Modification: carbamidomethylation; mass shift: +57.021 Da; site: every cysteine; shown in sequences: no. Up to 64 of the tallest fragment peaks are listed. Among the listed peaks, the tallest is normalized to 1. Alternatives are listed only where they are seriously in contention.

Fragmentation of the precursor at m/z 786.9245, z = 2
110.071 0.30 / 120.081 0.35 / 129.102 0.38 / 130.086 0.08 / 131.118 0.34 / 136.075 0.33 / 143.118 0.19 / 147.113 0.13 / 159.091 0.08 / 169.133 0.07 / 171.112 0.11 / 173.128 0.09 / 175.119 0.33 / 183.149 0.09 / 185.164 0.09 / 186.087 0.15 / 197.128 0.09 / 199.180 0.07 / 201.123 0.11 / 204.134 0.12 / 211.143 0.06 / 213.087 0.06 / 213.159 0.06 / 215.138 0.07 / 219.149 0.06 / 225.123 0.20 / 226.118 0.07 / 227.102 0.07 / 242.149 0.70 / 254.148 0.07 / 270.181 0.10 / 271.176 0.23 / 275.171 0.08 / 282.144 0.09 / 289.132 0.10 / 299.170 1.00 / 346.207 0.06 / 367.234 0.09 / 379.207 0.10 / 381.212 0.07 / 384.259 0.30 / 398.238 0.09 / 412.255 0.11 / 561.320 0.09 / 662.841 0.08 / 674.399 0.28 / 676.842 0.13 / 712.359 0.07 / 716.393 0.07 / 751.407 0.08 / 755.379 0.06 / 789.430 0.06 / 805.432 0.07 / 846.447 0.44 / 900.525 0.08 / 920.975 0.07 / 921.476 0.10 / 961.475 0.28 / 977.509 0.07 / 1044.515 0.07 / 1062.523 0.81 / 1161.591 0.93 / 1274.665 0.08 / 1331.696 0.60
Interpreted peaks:
y1	175.119
y5	561.320
y6	674.399
y7	789.430
y8	846.447
y9	961.475
y10	1062.523
y11	1161.591
y12	1274.665
y13	1331.696
b2	242.149
b3	299.170
b4	412.255
y10-H2O	1044.515
b2-NH3	225.123
b3-NH3	282.144
a3	271.176
a4	384.259
internal GI-CO	143.118
internal GI	171.112
internal VT-CO	173.128
internal IV-CO	185.164
internal QG	186.087
internal VT	201.123
internal IV	213.159
internal GIV	270.181
internal QGIV	398.238
Top candidate: LQGIVTDGDIMAAIR (0.99)
Mods: none
Theoretical neutral mass: 1571.8341 Da
Precursor error: +0.2 ppm
Explained intensity: 64%
Observed mass: 1571.834 Da

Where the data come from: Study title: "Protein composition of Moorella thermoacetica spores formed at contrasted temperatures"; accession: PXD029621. Biological source: Moorella thermoacetica ATCC 39073. Peptides were generated by digestion with trypsin. Spectra were recorded on Exactive Plus using HCD fragmentation.